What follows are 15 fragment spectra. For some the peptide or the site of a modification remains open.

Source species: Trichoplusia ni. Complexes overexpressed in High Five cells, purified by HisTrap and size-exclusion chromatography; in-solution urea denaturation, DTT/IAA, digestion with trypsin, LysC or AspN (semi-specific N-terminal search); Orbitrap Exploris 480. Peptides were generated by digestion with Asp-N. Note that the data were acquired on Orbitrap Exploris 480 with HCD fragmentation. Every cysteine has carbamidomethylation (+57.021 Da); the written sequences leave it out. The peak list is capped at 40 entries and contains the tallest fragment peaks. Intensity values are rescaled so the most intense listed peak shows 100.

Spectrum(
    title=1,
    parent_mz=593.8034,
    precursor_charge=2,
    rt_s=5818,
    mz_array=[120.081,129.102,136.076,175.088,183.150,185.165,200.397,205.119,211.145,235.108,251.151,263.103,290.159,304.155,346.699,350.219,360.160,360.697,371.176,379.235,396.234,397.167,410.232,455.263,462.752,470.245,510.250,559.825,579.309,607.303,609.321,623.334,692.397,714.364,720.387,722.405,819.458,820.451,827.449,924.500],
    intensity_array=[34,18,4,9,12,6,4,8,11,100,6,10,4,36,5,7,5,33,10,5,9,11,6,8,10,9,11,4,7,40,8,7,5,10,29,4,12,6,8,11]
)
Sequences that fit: {"DFPLCVHLVS": "confident, 99%"}
Share of listed intensity explained: 59%; Protein's organism: Trichoplusia ni
Identified fragments: 120.081 = immonium F, 205.119 = y2, 235.108 = a2, 263.103 = b2, 350.219 = internal-VHL, 360.160 = b3, 371.176 = internal-PLC, 397.167 = internal-CVH, 455.263 = y4, 462.752 = y8 2+, 470.245 = internal-PLCV, 510.250 = internal-LCVH, 607.303 = internal-PLCVH, 714.364 = y6, 720.387 = internal-PLCVHL, 827.449 = y7, 924.500 = y8

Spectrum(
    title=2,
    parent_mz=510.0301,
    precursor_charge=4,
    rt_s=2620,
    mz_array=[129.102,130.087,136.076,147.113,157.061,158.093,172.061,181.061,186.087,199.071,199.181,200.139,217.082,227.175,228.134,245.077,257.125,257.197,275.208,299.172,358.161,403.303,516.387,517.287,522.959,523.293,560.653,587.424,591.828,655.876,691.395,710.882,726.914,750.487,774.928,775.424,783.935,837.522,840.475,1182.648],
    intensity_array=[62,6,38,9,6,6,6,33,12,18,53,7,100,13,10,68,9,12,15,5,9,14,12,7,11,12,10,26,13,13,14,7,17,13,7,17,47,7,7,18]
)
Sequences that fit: {"DELINAAKGSSNSYAIKKK": "confident, 99%"}
Share of listed intensity explained: 90%
Identified fragments: 129.102 = y1-H2O, 130.087 = y1-NH3, 136.076 = immonium Y, 147.113 = y1, 158.093 = internal-NA-CO, 186.087 = internal-NA, 199.181 = internal-LI-CO, 200.139 = internal-AK, 217.082 = a2, 227.175 = internal-LI, 228.134 = internal-IN, 245.077 = b2, 257.125 = internal-NAA, 257.197 = y2-H2O, 275.208 = y2, 299.172 = internal-INA, 358.161 = b3, 403.303 = y3, 516.387 = y4, 522.959 = y15 3+, 523.293 = y15 3+ M+1, 560.653 = y16 3+, 587.424 = y5, 591.828 = y11 2+, 655.876 = y12 2+, 691.395 = y13 2+, 726.914 = y14 2+, 750.487 = y6, 774.928 = y15-H2O 2+, 775.424 = y15-NH3 2+, 783.935 = y15 2+, 837.522 = y7, 840.475 = y16 2+, 1182.648 = y11

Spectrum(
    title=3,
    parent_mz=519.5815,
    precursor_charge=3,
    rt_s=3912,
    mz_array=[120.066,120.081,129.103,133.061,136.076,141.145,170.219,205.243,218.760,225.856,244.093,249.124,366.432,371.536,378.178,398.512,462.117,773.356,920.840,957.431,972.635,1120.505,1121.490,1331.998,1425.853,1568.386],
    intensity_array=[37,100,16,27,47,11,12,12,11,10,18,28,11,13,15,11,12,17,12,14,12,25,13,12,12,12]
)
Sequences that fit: {"DQGNRTTPSYVAFT": "probable, 90%"}
Share of listed intensity explained: 55%
Identified fragments: 120.066 = y1, 120.081 = immonium F, 136.076 = immonium Y, 244.093 = b2, 249.124 = y2-H2O, 378.178 = b7-H2O 2+, 773.356 = b7, 1120.505 = b10

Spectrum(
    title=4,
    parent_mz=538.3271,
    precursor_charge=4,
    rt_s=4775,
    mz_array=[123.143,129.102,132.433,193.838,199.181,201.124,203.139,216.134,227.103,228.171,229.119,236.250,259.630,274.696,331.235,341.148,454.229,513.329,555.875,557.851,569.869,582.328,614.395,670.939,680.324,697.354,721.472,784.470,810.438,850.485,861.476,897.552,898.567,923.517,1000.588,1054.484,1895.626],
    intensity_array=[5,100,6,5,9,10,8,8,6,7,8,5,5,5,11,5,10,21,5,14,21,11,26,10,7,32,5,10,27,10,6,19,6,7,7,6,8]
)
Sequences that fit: {"DLKPENLLLASKAKGAAVKLA": "probable, 90%"}
Share of listed intensity explained: 50%; Protein's organism: Trichoplusia ni
Identified fragments: 201.124 = a2, 203.139 = y2, 216.134 = internal-SK, 227.103 = internal-PE, 228.171 = internal-VK, 229.119 = b2, 331.235 = y3, 341.148 = internal-PEN, 454.229 = internal-PENL, 513.329 = y11-H2O 2+, 557.851 = y12 2+, 614.395 = y13 2+, 670.939 = y14 2+, 680.324 = b6-NH3, 697.354 = b6, 810.438 = b7, 897.552 = y18 2+, 923.517 = b8

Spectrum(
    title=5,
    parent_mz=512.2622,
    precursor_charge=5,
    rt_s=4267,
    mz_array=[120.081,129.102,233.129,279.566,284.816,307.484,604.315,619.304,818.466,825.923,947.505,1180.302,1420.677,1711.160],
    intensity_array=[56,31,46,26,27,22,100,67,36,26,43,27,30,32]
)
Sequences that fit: {"DKSM[+15.9949]RSVFVGNIPYEATEEKLK": "possible, 60%"}
Identified fragments: 120.081 = immonium F, 129.102 = y1-H2O, 604.315 = y10 2+, 619.304 = b11 2+, 818.466 = y7, 947.505 = y8

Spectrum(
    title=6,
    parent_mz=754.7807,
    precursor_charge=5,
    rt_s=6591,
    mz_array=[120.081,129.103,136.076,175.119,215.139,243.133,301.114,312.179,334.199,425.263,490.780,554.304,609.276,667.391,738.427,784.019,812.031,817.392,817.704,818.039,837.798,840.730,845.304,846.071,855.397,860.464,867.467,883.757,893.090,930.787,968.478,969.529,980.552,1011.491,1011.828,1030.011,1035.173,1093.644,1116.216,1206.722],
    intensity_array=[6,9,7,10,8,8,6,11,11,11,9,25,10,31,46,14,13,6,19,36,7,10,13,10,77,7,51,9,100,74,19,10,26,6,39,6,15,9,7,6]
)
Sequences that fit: {"DQYRMGAGGGGGARGREWTEQETLLLLEALELHR": "probable, 90%"}
Share of listed intensity explained: 79%; Protein's organism: Trichoplusia ni
Identified fragments: 136.076 = immonium Y, 175.119 = y1, 215.139 = internal-TL, 243.133 = internal-LE, 312.179 = y2, 334.199 = y5 2+, 425.263 = y3, 490.780 = y8 2+, 554.304 = y4, 667.391 = y5, 738.427 = y6, 784.019 = b22 3+, 817.704 = b23 3+, 818.039 = b23 3+ M+1, 855.397 = b24 3+, 867.467 = y7, 893.090 = b25 3+, 930.787 = b26 3+, 968.478 = b27 3+, 980.552 = y8, 1011.491 = b28 3+, 1035.173 = b29 3+, 1093.644 = y9, 1206.722 = y10

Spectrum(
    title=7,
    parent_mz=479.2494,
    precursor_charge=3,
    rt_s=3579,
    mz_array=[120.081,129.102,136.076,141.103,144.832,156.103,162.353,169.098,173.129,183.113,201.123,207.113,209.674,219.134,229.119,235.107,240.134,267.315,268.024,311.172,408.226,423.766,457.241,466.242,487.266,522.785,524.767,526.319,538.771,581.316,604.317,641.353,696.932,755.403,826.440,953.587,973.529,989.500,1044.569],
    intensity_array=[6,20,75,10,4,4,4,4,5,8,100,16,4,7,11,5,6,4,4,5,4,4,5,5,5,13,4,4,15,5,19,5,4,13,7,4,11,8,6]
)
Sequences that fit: {"DLYANVRPCKSL": "probable, 90%"}
Share of listed intensity explained: 61%; Protein's organism: Trichoplusia ni
Identified fragments: 136.076 = immonium Y, 201.123 = a2, 207.113 = internal-YA-CO, 219.134 = y2, 229.119 = b2, 235.107 = internal-YA, 487.266 = y8 2+, 522.785 = y9 2+, 604.317 = y5, 973.529 = y8, 1044.569 = y9

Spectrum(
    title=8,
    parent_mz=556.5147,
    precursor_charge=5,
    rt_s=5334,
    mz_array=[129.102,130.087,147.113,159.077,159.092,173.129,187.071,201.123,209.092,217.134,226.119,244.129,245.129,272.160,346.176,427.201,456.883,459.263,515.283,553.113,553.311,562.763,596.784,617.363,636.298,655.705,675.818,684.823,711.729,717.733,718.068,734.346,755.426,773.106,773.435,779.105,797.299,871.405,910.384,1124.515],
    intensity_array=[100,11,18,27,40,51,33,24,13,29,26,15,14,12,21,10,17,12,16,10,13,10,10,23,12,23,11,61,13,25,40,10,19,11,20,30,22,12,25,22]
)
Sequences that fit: {"DKTVALWDLRNLKLKLHSFESHK": "probable, 90%"}
Share of listed intensity explained: 50%; Protein's organism: Trichoplusia ni
Identified fragments: 129.102 = y1-H2O, 130.087 = y1-NH3, 147.113 = y1, 159.092 = immonium W, 226.119 = b2-H2O, 244.129 = b2, 272.160 = internal-TVA, 427.201 = y7-H2O 2+, 515.283 = b5, 553.113 = parent-NH3 5+, 553.311 = parent-NH3 5+ M+1, 617.363 = y15 3+, 655.705 = y16 3+, 717.733 = y17 3+, 718.068 = y17 3+ M+1, 734.346 = y6, 755.426 = y18 3+, 779.105 = y19 3+, 871.405 = y7

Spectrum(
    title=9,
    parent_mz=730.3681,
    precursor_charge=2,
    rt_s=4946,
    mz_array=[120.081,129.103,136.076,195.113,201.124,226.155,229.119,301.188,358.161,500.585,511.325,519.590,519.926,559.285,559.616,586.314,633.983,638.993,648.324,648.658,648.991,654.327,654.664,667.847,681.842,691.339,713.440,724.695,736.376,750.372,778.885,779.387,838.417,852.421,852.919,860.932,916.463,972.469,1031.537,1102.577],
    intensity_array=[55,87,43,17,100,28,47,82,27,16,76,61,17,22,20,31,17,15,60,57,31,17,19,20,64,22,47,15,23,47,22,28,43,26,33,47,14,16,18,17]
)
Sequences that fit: {"DLEAEEYVPLPKG": "probable, 90%"}
Share of listed intensity explained: 28%; Protein's organism: Trichoplusia ni
Identified fragments: 136.076 = immonium Y, 201.124 = a2, 229.119 = b2, 301.188 = y3, 358.161 = b3, 511.325 = y5, 1031.537 = y9, 1102.577 = y10

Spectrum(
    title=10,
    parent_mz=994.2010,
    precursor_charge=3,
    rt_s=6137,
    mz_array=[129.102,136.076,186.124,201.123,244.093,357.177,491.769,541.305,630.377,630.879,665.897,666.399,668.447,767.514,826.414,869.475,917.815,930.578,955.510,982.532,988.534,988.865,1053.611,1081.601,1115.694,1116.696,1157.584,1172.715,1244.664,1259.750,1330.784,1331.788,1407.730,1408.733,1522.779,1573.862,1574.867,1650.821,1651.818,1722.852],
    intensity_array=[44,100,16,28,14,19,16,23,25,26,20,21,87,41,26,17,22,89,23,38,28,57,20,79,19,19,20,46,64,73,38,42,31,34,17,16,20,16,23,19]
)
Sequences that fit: {"DLQLERINVYYNEASGGKYVPRAILV": "probable, 90%"}
Share of listed intensity explained: 86%
Identified fragments: 136.076 = immonium Y, 186.124 = internal-GK, 201.123 = a2, 244.093 = internal-NE, 357.177 = b3, 491.769 = b8 2+, 541.305 = b9 2+, 630.377 = y12 2+, 630.879 = y12 2+ M+1, 665.897 = y13 2+, 666.399 = y13 2+ M+1, 668.447 = y6, 767.514 = y7, 930.578 = y8, 982.532 = b8, 988.534 = parent-NH3 3+, 988.865 = parent-NH3 3+ M+1, 1053.611 = a9, 1081.601 = b9, 1115.694 = y10, 1116.696 = y10 M+1, 1172.715 = y11, 1244.664 = b10, 1259.750 = y12, 1330.784 = y13, 1331.788 = y13 M+1, 1407.730 = b11, 1408.733 = b11 M+1, 1573.862 = y15, 1574.867 = y15 M+1, 1650.821 = b13, 1651.818 = b13 M+1

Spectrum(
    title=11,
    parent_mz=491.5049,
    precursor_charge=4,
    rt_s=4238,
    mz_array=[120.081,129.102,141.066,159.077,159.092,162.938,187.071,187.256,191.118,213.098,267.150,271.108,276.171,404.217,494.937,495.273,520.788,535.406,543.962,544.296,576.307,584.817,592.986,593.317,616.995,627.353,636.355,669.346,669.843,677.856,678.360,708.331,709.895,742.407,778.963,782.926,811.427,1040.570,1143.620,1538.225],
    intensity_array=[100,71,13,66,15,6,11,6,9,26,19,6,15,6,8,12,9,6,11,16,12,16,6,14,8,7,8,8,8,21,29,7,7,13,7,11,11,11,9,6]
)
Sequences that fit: {"DAFFKWQTKPRMTIHG": "confident, 99%"}
Share of listed intensity explained: 64%; Protein's organism: Trichoplusia ni
Identified fragments: 120.081 = immonium F, 159.077 = a2, 159.092 = immonium W, 187.071 = b2, 213.098 = y2, 276.171 = internal-FK, 494.937 = y12 3+, 495.273 = y12 3+ M+1, 520.788 = y9 2+, 543.962 = y13 3+, 544.296 = y13 3+ M+1, 576.307 = y10-NH3 2+, 584.817 = y10 2+, 592.986 = y14 3+, 669.346 = y11-NH3 2+, 669.843 = y11-NH3 2+ M+1, 677.856 = y11 2+, 678.360 = y11 2+ M+1, 811.427 = y7, 1040.570 = y9

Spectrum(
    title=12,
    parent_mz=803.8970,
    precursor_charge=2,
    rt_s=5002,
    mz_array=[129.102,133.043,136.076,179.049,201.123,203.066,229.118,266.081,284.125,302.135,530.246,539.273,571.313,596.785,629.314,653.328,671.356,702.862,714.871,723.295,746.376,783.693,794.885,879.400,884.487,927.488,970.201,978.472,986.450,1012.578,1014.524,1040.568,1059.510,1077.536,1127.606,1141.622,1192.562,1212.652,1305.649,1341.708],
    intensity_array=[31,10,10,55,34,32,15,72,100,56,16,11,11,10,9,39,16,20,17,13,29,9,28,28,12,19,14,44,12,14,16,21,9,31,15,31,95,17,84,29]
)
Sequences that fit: {"DSVLDVVRKEAESC": "probable, 90%"}
Share of listed intensity explained: 86%; Protein's organism: Trichoplusia ni
Identified fragments: 133.043 = immonium C(cam), 179.049 = y1, 201.123 = internal-LD-CO, 203.066 = b2, 229.118 = internal-LD, 266.081 = y2, 284.125 = b3-H2O, 302.135 = b3, 530.246 = b5, 539.273 = y9 2+, 571.313 = b10 2+, 596.785 = y10 2+, 629.314 = b6, 653.328 = y11 2+, 671.356 = b12 2+, 702.862 = y12 2+, 714.871 = b13 2+, 723.295 = y6, 746.376 = y13 2+, 794.885 = parent-H2O 2+, 879.400 = y7, 884.487 = b8, 978.472 = y8, 1012.578 = b9, 1077.536 = y9, 1141.622 = b10, 1192.562 = y10, 1212.652 = b11, 1305.649 = y11, 1341.708 = b12

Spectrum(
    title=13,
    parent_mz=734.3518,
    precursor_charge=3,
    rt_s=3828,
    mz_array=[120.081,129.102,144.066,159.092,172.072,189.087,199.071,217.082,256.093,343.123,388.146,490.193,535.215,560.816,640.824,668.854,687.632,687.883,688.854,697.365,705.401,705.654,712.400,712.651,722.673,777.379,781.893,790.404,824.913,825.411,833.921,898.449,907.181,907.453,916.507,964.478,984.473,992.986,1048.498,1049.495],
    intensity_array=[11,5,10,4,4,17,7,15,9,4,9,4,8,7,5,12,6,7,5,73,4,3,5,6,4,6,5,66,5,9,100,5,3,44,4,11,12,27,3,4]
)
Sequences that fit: {"DTGNFSWGSECSTRKSRII": "probable, 90%"}
Share of listed intensity explained: 85%
Identified fragments: 120.081 = immonium F, 159.092 = immonium W, 172.072 = internal-GN, 189.087 = a2, 199.071 = b2-H2O, 217.082 = b2, 256.093 = b3-H2O, 388.146 = b4, 535.215 = b5, 560.816 = y9 2+, 668.854 = y11 2+, 688.854 = y12-NH3 2+, 697.365 = y12 2+, 781.893 = y13-NH3 2+, 790.404 = y13 2+, 824.913 = y14-H2O 2+, 825.411 = y14-NH3 2+, 833.921 = y14 2+, 898.449 = y15-H2O 2+, 907.453 = y15 2+, 964.478 = y16 2+, 984.473 = y17-NH3 2+, 992.986 = y17 2+

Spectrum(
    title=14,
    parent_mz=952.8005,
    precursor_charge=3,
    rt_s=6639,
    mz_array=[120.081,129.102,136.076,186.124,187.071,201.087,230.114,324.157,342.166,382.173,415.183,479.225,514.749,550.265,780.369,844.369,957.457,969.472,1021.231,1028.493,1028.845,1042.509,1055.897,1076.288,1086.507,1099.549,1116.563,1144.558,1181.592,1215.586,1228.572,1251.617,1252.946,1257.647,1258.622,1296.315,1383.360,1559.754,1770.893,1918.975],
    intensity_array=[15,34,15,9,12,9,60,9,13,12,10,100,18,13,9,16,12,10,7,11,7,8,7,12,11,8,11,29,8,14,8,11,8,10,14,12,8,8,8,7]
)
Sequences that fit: {"DDGQVRTASTIIADDVIFFQNAPPEH": "possible, 60%"}
Identified fragments: 120.081 = immonium F, 324.157 = internal-PPE, 382.173 = y3, 415.183 = internal-IADD, 479.225 = y4, 550.265 = y5, 1086.507 = y9, 1116.563 = a11, 1144.558 = b11, 1181.592 = y10-H2O, 1257.647 = b12, 1770.893 = b17

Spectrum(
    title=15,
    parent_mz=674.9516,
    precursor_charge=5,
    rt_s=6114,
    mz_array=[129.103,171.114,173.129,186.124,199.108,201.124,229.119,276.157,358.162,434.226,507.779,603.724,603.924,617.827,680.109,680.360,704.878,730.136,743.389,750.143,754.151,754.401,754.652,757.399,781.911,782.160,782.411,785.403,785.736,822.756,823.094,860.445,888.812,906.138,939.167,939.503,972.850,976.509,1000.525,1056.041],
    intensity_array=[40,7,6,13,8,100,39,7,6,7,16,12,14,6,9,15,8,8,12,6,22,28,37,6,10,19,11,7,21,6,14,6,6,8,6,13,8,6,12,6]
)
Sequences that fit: {"DLEPTVVDEVRTGTYRQLFHPEQLITGKE": "probable, 90%"}
Share of listed intensity explained: 42%
Identified fragments: 201.124 = a2, 229.119 = b2, 276.157 = y2, 358.162 = b3, 434.226 = y4, 507.779 = y9 2+, 754.401 = b7, 906.138 = y23 3+, 939.167 = y24 3+, 939.503 = y24 3+ M+1, 972.850 = y25 3+, 1000.525 = y17-NH3 2+